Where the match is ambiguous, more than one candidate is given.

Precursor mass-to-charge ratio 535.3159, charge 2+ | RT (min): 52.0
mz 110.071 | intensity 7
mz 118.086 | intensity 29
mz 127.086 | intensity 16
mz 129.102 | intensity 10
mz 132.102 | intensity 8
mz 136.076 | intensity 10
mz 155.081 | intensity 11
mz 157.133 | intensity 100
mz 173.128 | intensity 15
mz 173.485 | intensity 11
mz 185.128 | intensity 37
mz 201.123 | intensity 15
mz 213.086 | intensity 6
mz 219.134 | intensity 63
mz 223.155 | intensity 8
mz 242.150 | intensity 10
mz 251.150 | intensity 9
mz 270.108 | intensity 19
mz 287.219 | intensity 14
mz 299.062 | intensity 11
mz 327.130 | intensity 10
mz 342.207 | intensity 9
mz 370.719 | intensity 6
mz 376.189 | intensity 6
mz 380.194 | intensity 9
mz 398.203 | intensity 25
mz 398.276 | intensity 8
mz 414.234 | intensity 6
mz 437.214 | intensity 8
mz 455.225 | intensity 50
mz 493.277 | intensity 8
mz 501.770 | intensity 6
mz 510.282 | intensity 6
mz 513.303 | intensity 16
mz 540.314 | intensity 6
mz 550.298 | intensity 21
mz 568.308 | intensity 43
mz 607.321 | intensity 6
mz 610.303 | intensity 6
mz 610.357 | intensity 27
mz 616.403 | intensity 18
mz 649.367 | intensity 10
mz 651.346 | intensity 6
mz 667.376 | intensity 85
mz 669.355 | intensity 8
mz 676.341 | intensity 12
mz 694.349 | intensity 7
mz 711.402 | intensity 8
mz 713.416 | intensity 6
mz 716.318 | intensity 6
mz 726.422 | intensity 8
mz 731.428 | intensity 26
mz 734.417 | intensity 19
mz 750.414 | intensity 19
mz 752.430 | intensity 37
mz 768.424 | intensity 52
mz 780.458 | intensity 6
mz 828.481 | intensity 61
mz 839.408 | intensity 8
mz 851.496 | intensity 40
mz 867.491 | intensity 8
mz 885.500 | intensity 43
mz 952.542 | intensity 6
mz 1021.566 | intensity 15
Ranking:
- ALGPDGKLVTV [99%]
Mods: none
Theoretical neutral mass: 1068.6179 Da
Mass error: -0.6 ppm
Cleavages seen: 7 of 10
Marked peaks: 157.133 (a2) | 219.134 (y2) | 828.481 (y8) | 885.500 (y9) | 851.496 (b9) | 185.128 (b2) | 752.430 (b8) | 118.086 (y1) | 610.357 (internal-PDGKLV) | 731.428 (y7) | 398.203 (internal-PDGK) | 270.108 (internal-GPD) | 734.417 (b8-H2O) | 616.403 (y6) | 127.086 (internal-GP-CO) | 201.123 (y2-H2O) | 155.081 (internal-GP) | 327.130 (internal-GPDG) | 242.150 (b3) | 398.276 (internal-GKLV) | 867.491 (y9-H2O) | 952.542 (b10) | 414.234 (internal-DGKL) | 713.416 (y7-H2O) | 213.086 (internal-PD)

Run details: Species sampled: Homo sapiens. Recorded for this sample: run type: fraction series; strain: SK-N-MC expressing HLA-A*02:01; material: cells; health: Ewing sarcoma; treatment: untreated; extract: HLA class I peptides (bb7.2 immunoprecipitation); fraction: 8. Proteolytic digestion was not part of the sample preparation. Measured on Orbitrap Fusion.